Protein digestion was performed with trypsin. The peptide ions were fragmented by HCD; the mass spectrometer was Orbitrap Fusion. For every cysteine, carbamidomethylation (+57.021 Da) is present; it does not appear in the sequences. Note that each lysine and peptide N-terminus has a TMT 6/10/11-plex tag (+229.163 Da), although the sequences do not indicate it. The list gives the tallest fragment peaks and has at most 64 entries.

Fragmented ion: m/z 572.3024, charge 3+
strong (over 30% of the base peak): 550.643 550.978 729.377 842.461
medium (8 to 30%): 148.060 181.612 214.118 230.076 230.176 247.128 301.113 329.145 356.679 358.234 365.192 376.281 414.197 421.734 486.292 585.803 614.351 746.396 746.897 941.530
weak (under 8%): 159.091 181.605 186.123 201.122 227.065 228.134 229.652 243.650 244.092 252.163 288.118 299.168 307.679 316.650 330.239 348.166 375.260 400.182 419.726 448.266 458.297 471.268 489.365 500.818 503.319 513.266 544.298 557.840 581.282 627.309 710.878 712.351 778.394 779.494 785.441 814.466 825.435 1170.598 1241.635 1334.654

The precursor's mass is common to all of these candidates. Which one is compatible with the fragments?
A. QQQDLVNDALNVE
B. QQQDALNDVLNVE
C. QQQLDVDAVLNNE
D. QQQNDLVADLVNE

A; QQQDLVNDALNVE. Tally of matched b and y ions: 10 for A, 7 for B, 6 for C and 5 for D.

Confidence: 0.99
Identified fragments: y1 = 148.060; y2 = 247.128; int(NDA) = 301.113; int(VND) = 329.145; a1 = 330.239; b1 = 358.234; int(VNDA) = 400.182; int(NDAL) = 414.197; a2 = 458.297; b2 = 486.292; b3 = 614.351; b4-NH3 = 712.351; b4 = 729.377; a5 = 814.466; b5-NH3 = 825.435; b5 = 842.461; b6 = 941.530; b8 = 1170.598; b9 = 1241.635